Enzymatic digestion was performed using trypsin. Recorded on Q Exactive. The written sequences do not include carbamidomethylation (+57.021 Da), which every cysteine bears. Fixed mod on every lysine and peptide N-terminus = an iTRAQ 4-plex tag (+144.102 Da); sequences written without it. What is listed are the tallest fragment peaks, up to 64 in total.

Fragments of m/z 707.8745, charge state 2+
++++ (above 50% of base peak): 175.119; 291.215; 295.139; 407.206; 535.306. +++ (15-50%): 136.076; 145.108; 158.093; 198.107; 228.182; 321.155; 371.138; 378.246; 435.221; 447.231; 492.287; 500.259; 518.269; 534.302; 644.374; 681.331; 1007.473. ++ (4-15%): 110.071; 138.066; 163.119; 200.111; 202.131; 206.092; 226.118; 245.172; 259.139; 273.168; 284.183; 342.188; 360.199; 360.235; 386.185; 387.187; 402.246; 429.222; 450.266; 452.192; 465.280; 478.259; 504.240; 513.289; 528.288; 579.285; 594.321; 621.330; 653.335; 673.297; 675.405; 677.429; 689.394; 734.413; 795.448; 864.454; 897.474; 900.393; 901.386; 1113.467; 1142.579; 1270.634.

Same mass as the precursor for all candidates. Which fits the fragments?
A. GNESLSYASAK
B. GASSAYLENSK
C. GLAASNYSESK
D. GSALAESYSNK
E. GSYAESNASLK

B - GASSAYLENSK. Compare the matched b and y ions: 2 for A, 13 for B, 4 for C, 5 for D and 2 for E.

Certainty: 99%
Labelled peaks:
136.076  imm(Y)
145.108  cleaved tag
202.131  b1
245.172  a2
273.168  b2
291.215  y1
342.188  b3-H2O
360.199  b3
360.235  y2-H2O
378.246  y2
429.222  b4-H2O
435.221  internal SAYL
447.231  b4
492.287  y3
500.259  b5-H2O
518.269  b5
621.330  y4
653.335  a6
681.331  b6
734.413  y5
897.474  y6
1142.579  y9